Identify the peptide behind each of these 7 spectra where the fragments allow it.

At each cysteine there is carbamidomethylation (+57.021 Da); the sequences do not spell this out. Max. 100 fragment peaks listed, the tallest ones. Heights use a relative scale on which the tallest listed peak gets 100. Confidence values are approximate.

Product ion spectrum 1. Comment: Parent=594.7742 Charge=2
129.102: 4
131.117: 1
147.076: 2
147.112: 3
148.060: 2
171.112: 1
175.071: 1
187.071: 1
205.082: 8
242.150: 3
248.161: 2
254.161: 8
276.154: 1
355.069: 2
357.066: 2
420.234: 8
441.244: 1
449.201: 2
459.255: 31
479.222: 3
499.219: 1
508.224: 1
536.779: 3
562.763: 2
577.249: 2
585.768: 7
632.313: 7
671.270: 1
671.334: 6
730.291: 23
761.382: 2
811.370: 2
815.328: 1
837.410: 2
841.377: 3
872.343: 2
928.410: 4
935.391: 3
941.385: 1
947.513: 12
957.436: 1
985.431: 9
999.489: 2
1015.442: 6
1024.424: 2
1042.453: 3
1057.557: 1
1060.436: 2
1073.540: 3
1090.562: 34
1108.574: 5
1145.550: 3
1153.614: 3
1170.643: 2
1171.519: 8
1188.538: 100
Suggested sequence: RPPS(ph)PDPNTK
Probability correct: 98%
Alternatives: none
PTMs: phosphorylation on S4 | Stretches of unproven order: R1-P2, P3-S4, P5-D6, P7-N8
Interpreted peaks: p 1188.538; y4 459.255; b6 730.291; b2 254.161; b4-H3PO4 420.234; b6-H3PO4 632.313; p-H2O^2 585.768; y6 671.334; y1-H2O 129.102; y8 935.391; y1 147.112; y8-H3PO4 837.410; b9-H2O 1024.424; y2 248.161; b8 941.385; y4-H2O 441.244

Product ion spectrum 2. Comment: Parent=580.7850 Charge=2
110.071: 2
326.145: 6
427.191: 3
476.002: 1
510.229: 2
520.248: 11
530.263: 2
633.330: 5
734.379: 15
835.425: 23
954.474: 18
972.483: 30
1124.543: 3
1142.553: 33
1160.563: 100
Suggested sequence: no peptide assigned

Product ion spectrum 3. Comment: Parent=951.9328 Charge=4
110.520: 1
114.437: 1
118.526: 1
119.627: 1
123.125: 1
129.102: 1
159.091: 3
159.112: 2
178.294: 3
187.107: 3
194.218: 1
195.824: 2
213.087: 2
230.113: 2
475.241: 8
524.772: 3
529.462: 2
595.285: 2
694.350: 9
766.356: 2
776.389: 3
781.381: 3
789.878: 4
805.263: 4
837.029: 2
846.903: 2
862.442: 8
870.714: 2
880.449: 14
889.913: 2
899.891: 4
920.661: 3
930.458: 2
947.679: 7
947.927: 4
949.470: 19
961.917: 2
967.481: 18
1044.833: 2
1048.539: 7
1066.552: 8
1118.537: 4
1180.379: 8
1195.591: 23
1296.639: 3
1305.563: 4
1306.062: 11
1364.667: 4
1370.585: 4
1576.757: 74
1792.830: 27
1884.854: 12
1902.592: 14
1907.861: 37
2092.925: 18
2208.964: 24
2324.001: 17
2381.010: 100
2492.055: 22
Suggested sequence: SVVGHDVSVSVETQGDDWDTDPDFVNDISEKEQR
Probability correct: 99%
Alternatives: none
PTMs: none | Stretches of unproven order: S1-V2, V3-D6, D17-W18, T20-D21, P22-D23, F24-V25, N26-I28, S29-R34
Interpreted peaks: y20 2381.010; y13 1576.757; y16 1907.861; y15 1792.830; y18 2208.964; b12 1195.591; y21-NH3 2492.055; b10-H2O 949.470; b10 967.481; y19 2324.001; b9 880.449; y22^2+i 1306.062; b7 694.350; b11 1066.552; b9-H2O 862.442; b10-H2O^2 475.241; b11-H2O 1048.539; p-NH3^4 947.679; y22^2 1305.563; b16-H2O^2 789.878; y11 1364.667; p-NH3^4+i 947.927; y9 1118.537; b13 1296.639; b8 781.381; b11-H2O^2 524.772; y6 776.389; b2 187.107; immonium W 159.091; y22^3 870.714; int. TQ 230.113; y21^3 837.029; int. DP 213.087; a2 159.112; b6 595.285

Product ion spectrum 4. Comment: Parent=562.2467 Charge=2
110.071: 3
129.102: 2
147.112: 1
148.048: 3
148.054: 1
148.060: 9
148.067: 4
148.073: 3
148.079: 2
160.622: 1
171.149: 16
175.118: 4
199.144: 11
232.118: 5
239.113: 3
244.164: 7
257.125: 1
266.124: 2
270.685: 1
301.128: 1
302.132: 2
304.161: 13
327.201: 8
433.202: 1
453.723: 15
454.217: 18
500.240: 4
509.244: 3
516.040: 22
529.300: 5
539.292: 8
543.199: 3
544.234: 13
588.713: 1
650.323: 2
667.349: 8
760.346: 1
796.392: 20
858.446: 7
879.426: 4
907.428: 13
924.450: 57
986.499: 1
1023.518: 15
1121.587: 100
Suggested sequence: no peptide assigned

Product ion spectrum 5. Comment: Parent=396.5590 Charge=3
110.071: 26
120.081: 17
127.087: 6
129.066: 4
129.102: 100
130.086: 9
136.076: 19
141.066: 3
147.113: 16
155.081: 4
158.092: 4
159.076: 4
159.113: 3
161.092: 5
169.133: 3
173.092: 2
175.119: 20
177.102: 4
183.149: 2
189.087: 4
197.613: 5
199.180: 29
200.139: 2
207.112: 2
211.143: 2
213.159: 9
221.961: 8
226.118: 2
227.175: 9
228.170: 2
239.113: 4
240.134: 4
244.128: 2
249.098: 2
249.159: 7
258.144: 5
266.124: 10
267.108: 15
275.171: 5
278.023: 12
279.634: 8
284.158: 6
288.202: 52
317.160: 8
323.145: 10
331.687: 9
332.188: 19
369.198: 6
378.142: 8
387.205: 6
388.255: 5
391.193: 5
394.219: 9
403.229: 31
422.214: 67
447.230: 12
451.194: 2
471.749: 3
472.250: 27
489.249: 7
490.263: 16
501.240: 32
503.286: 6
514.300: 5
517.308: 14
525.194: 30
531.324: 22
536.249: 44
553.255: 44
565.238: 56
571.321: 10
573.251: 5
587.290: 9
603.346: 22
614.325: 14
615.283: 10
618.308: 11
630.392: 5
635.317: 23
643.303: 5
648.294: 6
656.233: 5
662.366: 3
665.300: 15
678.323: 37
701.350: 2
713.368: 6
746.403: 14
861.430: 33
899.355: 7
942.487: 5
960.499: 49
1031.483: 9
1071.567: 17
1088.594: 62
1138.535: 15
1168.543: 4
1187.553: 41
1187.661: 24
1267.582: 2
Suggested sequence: no reliable match

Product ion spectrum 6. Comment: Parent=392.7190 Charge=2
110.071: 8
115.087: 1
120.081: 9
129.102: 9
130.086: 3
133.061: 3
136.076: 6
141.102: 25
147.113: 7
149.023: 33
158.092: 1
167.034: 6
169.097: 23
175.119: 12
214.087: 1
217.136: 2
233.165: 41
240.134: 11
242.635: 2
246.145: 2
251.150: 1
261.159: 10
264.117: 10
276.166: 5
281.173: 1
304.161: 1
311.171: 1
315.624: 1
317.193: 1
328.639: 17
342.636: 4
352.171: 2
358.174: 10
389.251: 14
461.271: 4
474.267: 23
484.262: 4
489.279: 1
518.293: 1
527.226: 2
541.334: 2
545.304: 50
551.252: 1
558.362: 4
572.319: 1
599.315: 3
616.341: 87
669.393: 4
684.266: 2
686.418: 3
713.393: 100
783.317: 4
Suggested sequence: APAAGLER
Probability correct: 95%
Alternatives: none
PTMs: none | Stretches of unproven order: G5-L6
Interpreted peaks: y7 713.393; y6 616.341; y5 545.304; a2 141.102; y4 474.267; b2 169.097; y1 175.119; b3 240.134; y6-NH3 599.315; b4 311.171; y1-NH3 158.092; y2 304.161

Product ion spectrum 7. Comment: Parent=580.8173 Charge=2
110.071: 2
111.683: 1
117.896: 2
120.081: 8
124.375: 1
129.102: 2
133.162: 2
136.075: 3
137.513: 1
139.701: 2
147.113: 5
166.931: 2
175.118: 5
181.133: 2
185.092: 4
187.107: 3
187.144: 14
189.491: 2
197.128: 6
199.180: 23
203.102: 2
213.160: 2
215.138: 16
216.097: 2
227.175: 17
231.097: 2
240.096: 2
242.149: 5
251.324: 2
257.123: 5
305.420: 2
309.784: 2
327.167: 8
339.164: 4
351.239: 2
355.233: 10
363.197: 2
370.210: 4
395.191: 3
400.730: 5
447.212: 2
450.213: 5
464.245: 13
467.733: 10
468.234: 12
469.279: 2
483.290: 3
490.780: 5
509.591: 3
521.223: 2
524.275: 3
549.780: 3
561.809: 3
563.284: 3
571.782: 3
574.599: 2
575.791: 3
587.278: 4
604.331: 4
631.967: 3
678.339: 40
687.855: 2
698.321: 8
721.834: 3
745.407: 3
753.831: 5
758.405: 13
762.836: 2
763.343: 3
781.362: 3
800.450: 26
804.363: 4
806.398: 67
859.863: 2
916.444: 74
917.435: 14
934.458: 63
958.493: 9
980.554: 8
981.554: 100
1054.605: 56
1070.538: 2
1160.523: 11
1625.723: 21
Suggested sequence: no reliable match

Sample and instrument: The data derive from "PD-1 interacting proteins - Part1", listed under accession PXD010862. Sample origin: Mus musculus. The study identifies proteins interacting with the coinhibitory receptor PD-1 in primary mouse CD4+ effector T cells by affinity purification of endogenously Twin-Strep-tagged PD-1 followed by mass spectrometry. Cells from PD-1-OST knock-in mice and from wild-type control mice were left unstimulated or treated with pervanadate for 2, 5 or 15 min, in three independent biological replicates. Short-term expanded CD4+ T cells were lysed in n-dodecyl-β-maltoside buffer. Affinity purification was on Strep-Tactin beads with D-biotin elution, then tryptic digestion. Analysis was on an Orbitrap Fusion Lumos using DDA HCD for the spectral library and SWATH-MS for quantification. Proteolysis: trypsin. Which instrument? Orbitrap Fusion Lumos. Note that fragments of known charge are reported as if singly charged.